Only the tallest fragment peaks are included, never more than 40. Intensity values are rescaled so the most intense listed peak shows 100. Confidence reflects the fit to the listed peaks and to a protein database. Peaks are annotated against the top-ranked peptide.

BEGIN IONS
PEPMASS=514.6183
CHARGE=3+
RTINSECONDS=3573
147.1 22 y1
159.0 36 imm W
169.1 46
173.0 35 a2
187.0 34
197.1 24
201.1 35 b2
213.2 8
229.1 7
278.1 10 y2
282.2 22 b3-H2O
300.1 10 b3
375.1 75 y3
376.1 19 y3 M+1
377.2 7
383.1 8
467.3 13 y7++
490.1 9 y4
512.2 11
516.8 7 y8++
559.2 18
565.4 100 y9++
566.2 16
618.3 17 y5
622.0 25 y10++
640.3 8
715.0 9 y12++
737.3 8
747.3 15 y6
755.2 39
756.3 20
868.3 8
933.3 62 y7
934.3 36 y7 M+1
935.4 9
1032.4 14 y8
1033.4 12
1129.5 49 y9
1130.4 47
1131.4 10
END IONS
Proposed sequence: LSVLPVWEKDPMK
Confidence in the match: 99%
Chemical formula: C72H116N16O19S | Calculated monoisotopic mass: 1540.8323 Da | Matched intensity: 65% | Cleavages seen: 12 of 12 | Residues the ladder does not order: none

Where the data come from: The sample was obtained from Xenopus laevis. The sample: material: egg extract; extract: biotinylated H3.3 N-terminal tail peptide pull-down, streptavidin beads. The proteins underwent trypsin digestion. Precursors were fragmented using HCD; instrument: Orbitrap Fusion. Fragments were measured at unit resolution, so match them within 0.5 m/z.